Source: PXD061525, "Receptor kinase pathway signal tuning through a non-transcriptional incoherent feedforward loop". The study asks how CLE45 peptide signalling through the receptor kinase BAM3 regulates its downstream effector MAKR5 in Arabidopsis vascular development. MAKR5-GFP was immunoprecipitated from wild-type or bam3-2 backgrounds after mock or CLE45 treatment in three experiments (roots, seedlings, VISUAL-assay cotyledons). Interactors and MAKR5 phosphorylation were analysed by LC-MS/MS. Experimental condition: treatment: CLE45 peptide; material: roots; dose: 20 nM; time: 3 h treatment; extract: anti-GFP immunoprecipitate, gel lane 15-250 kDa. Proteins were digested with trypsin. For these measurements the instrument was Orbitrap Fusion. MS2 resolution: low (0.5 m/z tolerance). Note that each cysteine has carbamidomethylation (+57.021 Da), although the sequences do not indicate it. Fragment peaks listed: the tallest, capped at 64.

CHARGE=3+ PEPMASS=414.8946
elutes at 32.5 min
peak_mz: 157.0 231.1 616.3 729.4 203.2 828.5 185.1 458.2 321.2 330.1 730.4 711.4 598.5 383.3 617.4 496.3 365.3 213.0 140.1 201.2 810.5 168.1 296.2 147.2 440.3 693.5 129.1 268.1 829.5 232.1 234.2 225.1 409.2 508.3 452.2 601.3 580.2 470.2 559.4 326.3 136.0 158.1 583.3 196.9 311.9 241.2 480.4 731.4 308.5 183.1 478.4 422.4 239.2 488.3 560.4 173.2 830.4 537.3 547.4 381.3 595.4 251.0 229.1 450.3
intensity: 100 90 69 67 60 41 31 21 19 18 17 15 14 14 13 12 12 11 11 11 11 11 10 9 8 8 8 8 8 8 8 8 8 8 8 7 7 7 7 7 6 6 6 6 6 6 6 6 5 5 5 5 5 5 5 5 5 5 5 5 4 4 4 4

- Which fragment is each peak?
  157.0 -> a2; 616.3 -> y6; 729.4 -> y7; 828.5 -> y8; 185.1 -> b2; 458.2 -> y4; 321.2 -> y3; 730.4 -> y7 iso1; 711.4 -> y7-H2O; 617.4 -> y6 iso1; 496.3 -> b5-H2O or b10-H2O^2+; 365.3 -> y7^2+; 147.2 -> y1; 440.3 -> y4-H2O; 129.1 -> y1-H2O; 829.5 -> y8 iso1; 234.2 -> y2; 559.4 -> y5

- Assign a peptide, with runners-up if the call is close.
  AITEVLGTHSSK
Confidence: 99%
Close rivals: none

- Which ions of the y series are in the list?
  y1, y2, y3, y4, y5, y6, y7 and y8.

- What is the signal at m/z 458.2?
  m/z 458.2 is labelled y4, which refers to the last 4 residues (HSSK), charge 1+.